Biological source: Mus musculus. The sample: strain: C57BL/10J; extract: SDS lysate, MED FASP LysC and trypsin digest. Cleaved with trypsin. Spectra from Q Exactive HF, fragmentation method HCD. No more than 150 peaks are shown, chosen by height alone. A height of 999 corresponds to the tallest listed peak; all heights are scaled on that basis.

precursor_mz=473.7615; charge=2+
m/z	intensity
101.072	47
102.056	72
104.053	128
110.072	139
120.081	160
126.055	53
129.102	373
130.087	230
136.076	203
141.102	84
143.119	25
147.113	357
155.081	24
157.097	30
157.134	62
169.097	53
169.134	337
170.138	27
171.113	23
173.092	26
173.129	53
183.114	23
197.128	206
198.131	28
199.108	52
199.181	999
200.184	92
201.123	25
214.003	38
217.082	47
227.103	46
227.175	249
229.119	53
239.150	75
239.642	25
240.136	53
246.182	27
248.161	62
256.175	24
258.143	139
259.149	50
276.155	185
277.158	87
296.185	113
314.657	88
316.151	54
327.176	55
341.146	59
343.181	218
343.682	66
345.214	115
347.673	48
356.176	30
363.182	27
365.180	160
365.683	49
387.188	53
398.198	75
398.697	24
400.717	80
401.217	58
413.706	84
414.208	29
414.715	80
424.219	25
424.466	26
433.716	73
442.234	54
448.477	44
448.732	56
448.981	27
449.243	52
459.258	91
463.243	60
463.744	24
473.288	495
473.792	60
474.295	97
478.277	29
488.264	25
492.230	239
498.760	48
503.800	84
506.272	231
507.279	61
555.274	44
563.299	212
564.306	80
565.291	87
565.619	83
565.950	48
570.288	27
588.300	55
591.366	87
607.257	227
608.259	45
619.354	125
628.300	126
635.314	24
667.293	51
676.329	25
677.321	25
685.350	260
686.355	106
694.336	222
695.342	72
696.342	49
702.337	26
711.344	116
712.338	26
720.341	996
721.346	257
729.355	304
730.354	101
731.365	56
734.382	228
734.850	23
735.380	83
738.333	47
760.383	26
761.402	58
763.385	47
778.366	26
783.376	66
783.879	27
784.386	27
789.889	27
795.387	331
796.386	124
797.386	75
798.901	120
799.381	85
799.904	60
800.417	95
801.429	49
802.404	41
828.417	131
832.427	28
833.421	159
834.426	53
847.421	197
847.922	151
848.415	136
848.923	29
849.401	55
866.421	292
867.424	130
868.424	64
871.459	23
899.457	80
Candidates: {"LILDSEEK": "confident"}
Modified residues: none
Chemical formula: C41H71N9O16
Precursor error: +6.9 ppm
Bonds covered: 6 of 7
Protein match: FAD synthase (Flad1, Q8R123)
Residues: 230-237
Taxon: Mus musculus
Order not fixed by the main ion series: S5-E6
Marked peaks: 147.113 (y(1)), 276.155 (y(2)), 492.230 (y(4)), 607.257 (y(5)), 720.341 (y(6)), 833.421 (y(7)), 227.175 (b(2)), 129.102 (y(1)-H2O), 130.087 (y(1)-NH3), 258.143 (y(2)-H2O), 387.188 (y(3)-H2O), 702.337 (y(6)-H2O), 199.181 (a(2)), 316.151 (internal-LDS), 102.056 (imm E), 200.184 (a(2) M+1), 259.149 (y(2)-H2O M+1), 608.259 (y(5) M+1), 721.346 (y(6) M+1), 834.426 (y(7) M+1)
Probable co-eluting peptide: VPPATRSDTVATMMREK/4 at m/z 473.25, with 197.128 (b(2)), 563.299 (y(4)), 694.336 (y(5)), 795.387 (y(6)), 866.421 (y(7))